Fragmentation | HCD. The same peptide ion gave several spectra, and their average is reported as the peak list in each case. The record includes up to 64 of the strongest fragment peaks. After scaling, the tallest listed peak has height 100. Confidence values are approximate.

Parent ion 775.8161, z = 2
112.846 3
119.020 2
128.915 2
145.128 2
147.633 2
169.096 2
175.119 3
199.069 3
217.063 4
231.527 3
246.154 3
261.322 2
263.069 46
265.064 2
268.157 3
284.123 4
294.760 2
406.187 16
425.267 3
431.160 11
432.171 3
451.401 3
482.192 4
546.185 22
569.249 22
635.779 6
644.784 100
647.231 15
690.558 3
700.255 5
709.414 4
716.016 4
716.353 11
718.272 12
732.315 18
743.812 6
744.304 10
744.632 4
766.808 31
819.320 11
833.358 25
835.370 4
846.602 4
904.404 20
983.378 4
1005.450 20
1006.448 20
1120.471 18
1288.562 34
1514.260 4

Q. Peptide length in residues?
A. 13 residues.

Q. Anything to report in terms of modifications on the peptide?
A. Yes, list oxidation on M1 and carbamidomethylation on C11.

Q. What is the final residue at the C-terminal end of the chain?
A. It is arginine (R).

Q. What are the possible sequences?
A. M[Oxidation]DPADTATYYC[Carbamidomethyl]AR (confidence 0.99)

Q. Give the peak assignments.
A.
175.119 → y1
246.154 → y2
406.187 → y3
569.249 → y4
732.315 → y5
833.358 → y6
904.404 → y7
1005.450 → y8
1120.471 → y9
1288.562 → y11
644.784 → y11++
263.069 → b2
431.160 → b4
546.185 → b5
647.231 → b6
718.272 → b7
819.320 → b8
635.779 → y11-H2O++
199.069 → b2-CH4SO
482.192 → b5-CH4SO
700.255 → b7-H2O
743.812 → precursor-CH4SO++
766.808 → precursor-H2O++
169.096 → int(PA)
284.123 → int(DPA)
432.171 → b4 isotope
744.304 → precursor-CH4SO++ isotope
1006.448 → y8 isotope

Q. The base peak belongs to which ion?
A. m/z: 644.784 | Ion: y11++ | Description: the last 11 residues (PADTATYYCAR), charge 2+

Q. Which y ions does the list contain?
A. y1, y2, y3, y4, y5, y6, y7, y8, y9 and y11.

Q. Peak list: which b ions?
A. b2, b4, b5, b6, b7 and b8.

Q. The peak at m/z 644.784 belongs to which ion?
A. m/z 644.784 is due to y11++, that is, the last 11 residues (PADTATYYCAR), charge 2+.